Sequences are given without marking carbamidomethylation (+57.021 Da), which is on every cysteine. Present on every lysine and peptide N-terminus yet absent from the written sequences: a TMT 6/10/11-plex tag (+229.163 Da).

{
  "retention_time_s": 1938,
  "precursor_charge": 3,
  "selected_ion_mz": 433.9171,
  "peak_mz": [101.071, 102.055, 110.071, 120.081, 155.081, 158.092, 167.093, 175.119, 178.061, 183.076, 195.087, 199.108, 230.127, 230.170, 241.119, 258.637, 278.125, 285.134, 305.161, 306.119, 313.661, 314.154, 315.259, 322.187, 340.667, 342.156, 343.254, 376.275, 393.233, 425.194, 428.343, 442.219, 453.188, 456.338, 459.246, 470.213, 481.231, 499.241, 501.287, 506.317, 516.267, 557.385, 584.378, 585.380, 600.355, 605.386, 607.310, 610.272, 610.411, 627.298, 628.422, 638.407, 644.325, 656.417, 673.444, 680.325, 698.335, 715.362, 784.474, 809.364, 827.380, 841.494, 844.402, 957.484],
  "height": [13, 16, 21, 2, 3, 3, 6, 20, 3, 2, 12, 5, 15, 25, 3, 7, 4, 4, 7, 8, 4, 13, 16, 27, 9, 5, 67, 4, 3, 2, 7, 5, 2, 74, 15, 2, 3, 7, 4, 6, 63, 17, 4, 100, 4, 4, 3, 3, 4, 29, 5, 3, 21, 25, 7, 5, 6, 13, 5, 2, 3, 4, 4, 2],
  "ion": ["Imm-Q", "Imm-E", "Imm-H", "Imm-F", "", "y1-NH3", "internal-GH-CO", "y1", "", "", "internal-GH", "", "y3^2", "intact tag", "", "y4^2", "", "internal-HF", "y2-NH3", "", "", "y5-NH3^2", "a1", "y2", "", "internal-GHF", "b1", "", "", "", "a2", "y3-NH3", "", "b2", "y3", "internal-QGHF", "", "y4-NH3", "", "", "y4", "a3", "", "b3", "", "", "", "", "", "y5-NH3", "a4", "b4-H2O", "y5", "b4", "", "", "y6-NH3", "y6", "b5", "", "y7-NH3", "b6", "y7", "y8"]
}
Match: LLEAQGHFR (confident, 99%)
PTMs: only the fixed ones
Chemical formula: C56[13C]4H95N16[15N]O15
Precursor mass error: -0.3 ppm
Intensity explained: 87%
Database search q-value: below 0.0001
Taxon: Felis catus
Stretches of unproven order: none

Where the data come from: Sample: Felis catus. The sample: material: kidney medulla. For digestion, trypsin was used. Mass spectrometer: Orbitrap Fusion Lumos.